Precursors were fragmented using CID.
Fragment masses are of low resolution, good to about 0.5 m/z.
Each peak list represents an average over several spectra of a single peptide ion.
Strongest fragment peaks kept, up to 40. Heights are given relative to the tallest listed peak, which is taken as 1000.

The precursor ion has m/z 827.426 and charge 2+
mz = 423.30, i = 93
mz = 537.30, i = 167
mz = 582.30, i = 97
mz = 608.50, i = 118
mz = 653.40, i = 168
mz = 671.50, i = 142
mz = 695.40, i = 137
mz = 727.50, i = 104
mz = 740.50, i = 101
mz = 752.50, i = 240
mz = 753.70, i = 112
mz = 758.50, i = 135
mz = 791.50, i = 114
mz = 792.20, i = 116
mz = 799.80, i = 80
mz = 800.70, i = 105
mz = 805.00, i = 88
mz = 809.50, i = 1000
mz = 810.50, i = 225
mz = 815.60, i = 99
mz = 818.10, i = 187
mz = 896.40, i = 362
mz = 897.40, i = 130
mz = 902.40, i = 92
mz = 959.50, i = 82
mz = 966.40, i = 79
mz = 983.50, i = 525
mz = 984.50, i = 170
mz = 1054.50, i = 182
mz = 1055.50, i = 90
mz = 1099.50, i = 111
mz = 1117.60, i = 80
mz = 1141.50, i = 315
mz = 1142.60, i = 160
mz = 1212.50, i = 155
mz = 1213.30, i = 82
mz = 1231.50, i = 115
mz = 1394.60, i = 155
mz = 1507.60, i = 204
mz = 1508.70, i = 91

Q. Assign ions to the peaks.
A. 423.30 -> y3 +YLK, 537.30 -> y4 +N, 608.50 -> y5 +A, 695.40 -> y6 +S, 752.50 -> y7 +G, 809.50 -> y8 +G, 896.40 -> y9 +S, 983.50 -> y10 +S, 1054.50 -> y11 +A, 1141.50 -> y12 +S, 1212.50 -> y13 +A, 727.50 -> y15 2+ +QI, 671.50 -> b7, 758.50 -> b8 +S, 902.40 -> b10 +SG, 959.50 -> b11 +G, 1117.60 -> b13 +SA, 1231.50 -> b14 +N, 1394.60 -> b15 +Y, 1507.60 -> b16 +L, 791.50 -> y8-H2O, 966.40 -> y10-NH3, 582.30 -> b6-H2O, 653.40 -> b7-H2O, 740.50 -> b8-H2O, 1099.50 -> b13-H2O, 810.50 -> y8 M+1, 897.40 -> y9 M+1, 984.50 -> y10 M+1, 1055.50 -> y11 M+1, 1142.60 -> y12 M+1, 1213.30 -> y13 M+1, 1508.70 -> b16 M+1

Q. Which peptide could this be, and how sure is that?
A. SLQIASASSGGSANYLK (99%)

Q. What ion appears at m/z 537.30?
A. For m/z 537.30, the assignment is y4: the last 4 residues (NYLK), charge 1+.

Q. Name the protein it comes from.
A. Brefeldin A resistance protein (hba1, Q09146), residues 342 to 358.

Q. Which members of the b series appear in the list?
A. b7, b8, b10, b11, b13, b14, b15 and b16.

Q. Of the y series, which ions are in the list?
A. y3, y4, y5, y6, y7, y8, y9, y10, y11, y12, y13 and y15.